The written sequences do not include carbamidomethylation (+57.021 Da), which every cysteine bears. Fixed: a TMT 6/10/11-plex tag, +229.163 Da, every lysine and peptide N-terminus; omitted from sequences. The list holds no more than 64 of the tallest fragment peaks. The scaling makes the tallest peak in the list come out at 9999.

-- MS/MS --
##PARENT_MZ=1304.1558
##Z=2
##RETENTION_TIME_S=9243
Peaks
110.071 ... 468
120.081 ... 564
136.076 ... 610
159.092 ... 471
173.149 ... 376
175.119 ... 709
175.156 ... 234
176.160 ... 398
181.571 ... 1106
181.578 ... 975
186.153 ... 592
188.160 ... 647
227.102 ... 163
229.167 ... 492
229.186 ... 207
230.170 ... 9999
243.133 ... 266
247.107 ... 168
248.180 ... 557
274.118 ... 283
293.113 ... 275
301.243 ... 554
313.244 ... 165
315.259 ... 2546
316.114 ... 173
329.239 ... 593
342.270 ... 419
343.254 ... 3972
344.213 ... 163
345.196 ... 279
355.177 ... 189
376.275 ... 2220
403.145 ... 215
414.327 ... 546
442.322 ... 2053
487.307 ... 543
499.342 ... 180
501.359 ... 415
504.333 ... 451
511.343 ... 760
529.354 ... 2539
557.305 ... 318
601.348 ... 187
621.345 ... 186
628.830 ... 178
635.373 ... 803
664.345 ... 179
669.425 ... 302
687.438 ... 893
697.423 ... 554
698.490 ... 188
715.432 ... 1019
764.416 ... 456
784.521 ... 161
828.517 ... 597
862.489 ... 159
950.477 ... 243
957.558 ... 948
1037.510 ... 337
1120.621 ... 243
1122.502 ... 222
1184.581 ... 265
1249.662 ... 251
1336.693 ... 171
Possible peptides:
1) IVSWLEYESSFSGEEMQK: 99%
Modifications: only the fixed ones
Molecular formula: C112[13C]8H181N23[15N]2O37S
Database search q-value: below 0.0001
Protein: Peptidyl-prolyl cis-trans isomerase FKBP4 (Fkbp4, P30416)
Position in protein: 296-313
Protein's organism: Mus musculus
Observed mass: 2606.297 Da
Marked peaks: [(120.081, "Imm-F"), (136.076, "Imm-Y"), (159.092, "Imm-W"), (230.170, "intact tag"), (243.133, "int(LE)"), (274.118, "int(SW)"), (293.113, "int(EY)"), (315.259, "a(1)"), (316.114, "int(GEE)"), (343.254, "b(1)"), (376.275, "y(1)"), (403.145, "int(SGEE)"), (414.327, "a(2)"), (442.322, "b(2)"), (487.307, "y(2)-NH3"), (501.359, "a(3)"), (504.333, "y(2)"), (511.343, "b(3)-H2O"), (529.354, "b(3)"), (635.373, "y(3)"), (687.438, "a(4)"), (697.423, "b(4)-H2O"), (715.432, "b(4)"), (764.416, "y(4)"), (828.517, "b(5)"), (950.477, "y(6)"), (957.558, "b(6)"), (1037.510, "y(7)"), (1120.621, "b(7)"), (1184.581, "y(8)"), (1249.662, "b(8)"), (1336.693, "b(9)")]

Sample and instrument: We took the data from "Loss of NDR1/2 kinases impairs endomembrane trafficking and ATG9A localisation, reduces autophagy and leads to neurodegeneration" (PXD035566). Biological source: Mus musculus. Experimental condition: strain: C57BL/6J background; material: hippocampus; time: postnatal day 20; extract: total proteome (phospho-enrichment flow-through), high-pH reversed-phase fraction; tmt mix: 5 control and 5 Ndr1/2 double knockout hippocampi; fraction: high-pH fraction 4. The digesting enzyme was trypsin. Mass spectrometer Orbitrap Eclipse, fragmentation HCD.